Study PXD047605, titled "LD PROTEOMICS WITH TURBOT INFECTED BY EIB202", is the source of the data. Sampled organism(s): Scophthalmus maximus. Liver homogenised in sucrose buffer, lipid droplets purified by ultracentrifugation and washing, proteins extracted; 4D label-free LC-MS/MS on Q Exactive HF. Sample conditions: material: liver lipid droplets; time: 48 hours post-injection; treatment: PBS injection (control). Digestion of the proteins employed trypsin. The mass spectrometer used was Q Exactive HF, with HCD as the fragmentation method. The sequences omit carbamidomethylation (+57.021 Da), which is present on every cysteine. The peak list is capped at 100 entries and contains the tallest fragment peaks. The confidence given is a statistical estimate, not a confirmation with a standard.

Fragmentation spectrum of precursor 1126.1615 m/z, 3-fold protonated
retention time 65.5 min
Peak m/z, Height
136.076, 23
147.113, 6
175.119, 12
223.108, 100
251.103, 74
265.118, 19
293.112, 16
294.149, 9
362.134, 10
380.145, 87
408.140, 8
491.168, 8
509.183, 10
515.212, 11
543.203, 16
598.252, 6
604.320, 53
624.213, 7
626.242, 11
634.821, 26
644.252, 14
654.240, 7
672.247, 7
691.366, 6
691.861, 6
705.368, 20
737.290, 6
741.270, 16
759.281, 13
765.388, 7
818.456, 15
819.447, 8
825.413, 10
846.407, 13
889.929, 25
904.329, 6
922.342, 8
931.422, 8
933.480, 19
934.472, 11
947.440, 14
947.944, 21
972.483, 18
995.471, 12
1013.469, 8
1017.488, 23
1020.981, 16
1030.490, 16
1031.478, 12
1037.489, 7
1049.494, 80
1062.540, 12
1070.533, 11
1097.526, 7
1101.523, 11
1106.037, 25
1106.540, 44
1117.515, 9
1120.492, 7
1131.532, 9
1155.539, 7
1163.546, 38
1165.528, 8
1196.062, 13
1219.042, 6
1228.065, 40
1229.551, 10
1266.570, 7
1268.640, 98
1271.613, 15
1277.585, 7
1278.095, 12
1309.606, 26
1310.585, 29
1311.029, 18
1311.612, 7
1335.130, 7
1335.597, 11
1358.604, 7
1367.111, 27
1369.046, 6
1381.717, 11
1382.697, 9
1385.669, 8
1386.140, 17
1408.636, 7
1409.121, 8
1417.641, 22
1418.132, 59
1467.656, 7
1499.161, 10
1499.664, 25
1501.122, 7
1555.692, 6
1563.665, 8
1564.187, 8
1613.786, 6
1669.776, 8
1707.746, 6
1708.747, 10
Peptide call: SYEYTDYEDLGFDSYM[+15.9949]IPTHDLTPGQFR
P(correct): 0.99
Competing matches: nothing close
Modified residues: oxidation on M16 | Molecular formula: C152H210N34O52S | Calculated monoisotopic mass: 3375.4554 Da | Precursor mass error: +2.2 ppm | Matched intensity: 74% | Bonds covered: 21 of 27 | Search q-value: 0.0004 | Protein: Cytochrome c oxidase subunit 2 (COII, C7S7A9) | Measured neutral mass: 3375.463 Da | Stretches of unproven order: S1-Y2, Y15-M16, P18-T19, P24-F27
Matched peaks: {"y1": 175.12, "y5": 604.32, "y6": 705.37, "y7": 818.46, "y8": 933.48, "y9": 1070.53, "y11": 1268.64, "y11^2+": 634.82, "y12": 1381.72, "y12^2+": 691.37, "y14^2+": 846.41, "y15^2+": 889.93, "y16^2+": 947.44, "y17^2+": 1020.98, "y18^2+": 1049.49, "y19^2+": 1106.04, "y20^2+": 1163.55, "y21^2+": 1228.07, "y22^2+": 1309.61, "y23^2+": 1367.11, "y24^2+": 1417.64, "y25^2+": 1499.16, "y26^2+": 1563.67, "b2": 251.10, "b3": 380.15, "b4": 543.20, "b5": 644.25, "b6": 759.28, "b7": 922.34, "y5-NH3^2+": 294.15, "y18-CH4SO^2+": 1017.49, "y19-NH3^2+": 1097.53, "y21-CH4SO^2+": 1196.06, "y21-H2O^2+": 1219.04, "y23-NH3^2+": 1358.60, "y24-H2O^2+": 1408.64, "y24-NH3^2+": 1409.12, "b3-H2O": 362.13, "b5-H2O": 626.24, "b6-H2O": 741.27, "b7-H2O": 904.33, "a2": 223.11, "a4": 515.21, "parent-NH3^3+": 1120.49, "int(YT)": 265.12, "int(YE)": 293.11, "int(DYE)": 408.14, "Y immonium": 136.08, "y16^2+ isotope": 947.94, "y19^2+ isotope": 1106.54, "y24^2+ isotope": 1418.13, "y25^2+ isotope": 1499.66}